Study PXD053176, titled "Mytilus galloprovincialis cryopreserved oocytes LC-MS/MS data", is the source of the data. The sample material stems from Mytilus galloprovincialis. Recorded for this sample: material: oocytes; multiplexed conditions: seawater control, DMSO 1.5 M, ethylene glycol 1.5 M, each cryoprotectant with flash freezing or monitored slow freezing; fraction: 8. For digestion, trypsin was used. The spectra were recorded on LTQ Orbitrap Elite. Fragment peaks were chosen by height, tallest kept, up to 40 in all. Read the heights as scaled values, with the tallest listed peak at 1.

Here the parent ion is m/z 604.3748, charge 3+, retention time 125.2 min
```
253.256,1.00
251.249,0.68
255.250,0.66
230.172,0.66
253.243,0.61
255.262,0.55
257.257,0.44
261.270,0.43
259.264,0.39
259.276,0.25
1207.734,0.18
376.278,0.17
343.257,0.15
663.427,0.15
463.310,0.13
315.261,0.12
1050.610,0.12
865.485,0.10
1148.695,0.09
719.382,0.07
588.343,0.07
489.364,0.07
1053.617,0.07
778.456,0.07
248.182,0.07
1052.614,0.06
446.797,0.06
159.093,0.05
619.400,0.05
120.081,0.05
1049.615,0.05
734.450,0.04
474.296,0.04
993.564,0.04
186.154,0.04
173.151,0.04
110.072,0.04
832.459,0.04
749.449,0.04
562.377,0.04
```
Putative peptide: (tmt)-K(tmt)WFLN(deam)TVSK(tmt)
Conf.: medium
Precursor neutral mass: 1810.103 Da
Fragment ions: 120.081 -> imm F, 159.093 -> imm W, 230.172 -> cleaved tag, 376.278 -> y1, 463.310 -> y2, 562.377 -> y3, 663.427 -> y4, 778.456 -> y5, 1148.695 -> b5